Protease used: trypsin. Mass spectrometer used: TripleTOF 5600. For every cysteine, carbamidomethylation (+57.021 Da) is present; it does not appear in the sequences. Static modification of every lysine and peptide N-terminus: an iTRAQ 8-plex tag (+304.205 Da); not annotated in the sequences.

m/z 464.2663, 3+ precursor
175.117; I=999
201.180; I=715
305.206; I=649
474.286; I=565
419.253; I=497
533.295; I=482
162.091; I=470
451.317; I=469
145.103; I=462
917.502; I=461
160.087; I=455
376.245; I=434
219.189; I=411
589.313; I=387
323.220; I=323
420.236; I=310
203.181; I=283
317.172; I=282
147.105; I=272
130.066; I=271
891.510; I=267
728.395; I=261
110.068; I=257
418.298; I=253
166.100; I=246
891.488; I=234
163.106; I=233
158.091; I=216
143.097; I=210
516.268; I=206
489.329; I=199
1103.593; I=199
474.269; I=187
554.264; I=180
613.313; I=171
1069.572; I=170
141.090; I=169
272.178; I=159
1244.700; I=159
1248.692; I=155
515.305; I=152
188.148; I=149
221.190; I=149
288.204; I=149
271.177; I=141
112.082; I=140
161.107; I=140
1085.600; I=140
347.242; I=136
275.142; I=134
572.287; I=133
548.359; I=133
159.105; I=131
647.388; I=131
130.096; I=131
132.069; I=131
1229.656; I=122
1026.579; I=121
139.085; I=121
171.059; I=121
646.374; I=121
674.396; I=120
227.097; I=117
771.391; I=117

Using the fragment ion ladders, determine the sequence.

A precursor at m/z 464.2663 with charge 3+ means a neutral mass of 1389.777 Da.

y ions, from the C-terminus, starting at water plus a proton (19.018):
y1 175.117: +156.099 = R
y2 288.204: +113.087 = L/I
y3 474.286: +186.082 = W
y4 589.313: +115.027 = D
From the last y ion to the whole peptide (MH+): 801.47 = an unassigned stretch

From a start of one proton (1.007), the b ions read from the N-terminal end:
b1 419.253: +418.246 = N with the terminal +304.21
b2 533.295: +114.042 = N
b3 646.374: +113.079 = L/I
b5 917.502: +271.128 = a gap (could be D + R, in either order)
b6 1103.593: +186.091 = W
The whole peptide (MH+ - H2O) lies 269.18 above the last b ion, matching a gap (could be L/I + R, in either order)

Across the two ladders, b 646.374 to the complement of y 589.313: 156.10 = R

Sequence matched: NNLRDWLR (theoretical mass 1389.778 Da). Caveat: nothing in these steps tells L from I.

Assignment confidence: confident, 99%
Ions assigned: y1-NH3 (158.091); y1 (175.117); y2-NH3 (271.177); y2 (288.204); b1 (419.253); y3 (474.286); b2-NH3 (516.268); b2 (533.295); y4-NH3 (572.287); y4 (589.313); b3 (646.374); y5-NH3 (728.395); b5 (917.502); b6-H2O (1085.600); b6 (1103.593)